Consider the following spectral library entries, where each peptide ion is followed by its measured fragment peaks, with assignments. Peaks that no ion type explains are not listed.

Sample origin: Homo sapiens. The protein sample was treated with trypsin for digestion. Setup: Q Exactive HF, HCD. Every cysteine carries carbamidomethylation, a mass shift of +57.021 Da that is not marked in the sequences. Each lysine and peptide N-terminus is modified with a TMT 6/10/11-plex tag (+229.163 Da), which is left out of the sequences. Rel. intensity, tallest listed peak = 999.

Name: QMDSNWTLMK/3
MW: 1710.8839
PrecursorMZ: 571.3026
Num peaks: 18
159.092 999 immonium W
230.170 665 cleaved tag
330.234 116 a1+
358.229 366 b1+
376.276 758 y1+
461.274 33 a2+
489.269 194 b2+
507.316 797 y2+
604.296 500 b3+
620.400 406 y3+
663.333 40 a4+
673.318 38 b4-H2O+
691.328 238 b4+
721.448 165 y4+
777.377 185 a5+
787.360 56 b5-H2O+
805.371 540 b5+
1074.487 60 b7-H2O+
Confidence: 99%

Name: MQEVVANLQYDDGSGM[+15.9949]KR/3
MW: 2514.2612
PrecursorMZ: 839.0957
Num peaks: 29
136.076 182 immonium Y
175.119 202 y1+
230.170 999 cleaved tag
266.692 59 y2++
285.156 52 internal-VAN
333.215 147 a1+
357.177 54 internal-QEV
361.211 274 b1+
408.748 626 y6-CH4SO++
440.747 83 y6++
489.269 232 b2+
590.317 216 a3+
618.312 866 b3+
689.386 119 a4+
717.380 883 b4+
788.454 76 a5+
816.448 514 b5+
816.489 342 y6-CH4SO+
817.762 219 parent-CH4SO+++
887.486 308 b6+
931.517 100 y7-CH4SO+
973.536 51 a7+
1001.528 335 b7+
1046.543 117 y8-CH4SO+
1114.613 105 b8+
1209.606 161 y9-CH4SO+
1242.673 64 b9+
1337.665 60 y10-CH4SO+
1635.826 97 y13-CH4SO+
Confidence: 99%